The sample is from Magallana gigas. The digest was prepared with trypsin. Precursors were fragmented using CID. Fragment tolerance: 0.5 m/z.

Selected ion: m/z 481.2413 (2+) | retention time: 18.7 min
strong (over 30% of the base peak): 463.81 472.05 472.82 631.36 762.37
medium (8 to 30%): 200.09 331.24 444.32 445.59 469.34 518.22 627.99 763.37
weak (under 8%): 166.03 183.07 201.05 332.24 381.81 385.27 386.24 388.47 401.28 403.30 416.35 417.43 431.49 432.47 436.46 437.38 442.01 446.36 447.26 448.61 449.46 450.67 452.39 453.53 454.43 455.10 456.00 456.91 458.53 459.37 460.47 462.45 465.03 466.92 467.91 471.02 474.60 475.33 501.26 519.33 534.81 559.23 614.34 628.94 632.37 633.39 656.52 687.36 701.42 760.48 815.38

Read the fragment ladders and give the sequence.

The precursor at m/z 481.2413, charge 2+, has a neutral mass of 960.468 Da.

y fragments, read from the C-terminus, starting with one water and one proton (19.018):
y ion 403.30: +384.28 = an unresolved gap
y ion 518.22: +114.92 = D
y ion 631.36: +113.14 = L/I
y ion 762.37: +131.01 = M
Intact peptide (MH+) less the final y ion: 199.11 = tentatively A + K/Q, order unknown

In the b series, reading runs from the N-terminus and begins at a proton (1.007):
b2 200.09: +199.08 = tentatively A + K/Q, order unknown
b3 331.24: +131.15 = M
b4 444.32: +113.08 = L/I
b5 559.23: +114.91 = D
b6 687.36: +128.13 = K/Q
b7 815.38: +128.02 = K/Q
The last b ion falls 128.08 short of MH+ minus water, which corresponds to K/Q

These singly charged ions give only part of the sequence: [gap 199.08]MLD(K/Q)(K/Q)(K/Q). Read L as L or I.

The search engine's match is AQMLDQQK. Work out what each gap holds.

The gap of 199.08 is AQ, calculated 199.096.
Peptide mass: 960.470 Da (calculated).

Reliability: 0.99
Assignments: b2-NH3 183.07; b2 200.09; b3 331.24; y6(2+) 381.81; y3 403.30; b4 444.32; y7(2+) 445.59; prec-H2O(2+) 472.05; y4 518.22; y4 isotope 519.33; b5 559.23; y5 631.36; y5 isotope 632.37; b6 687.36; y6 762.37; y6 isotope 763.37; b7 815.38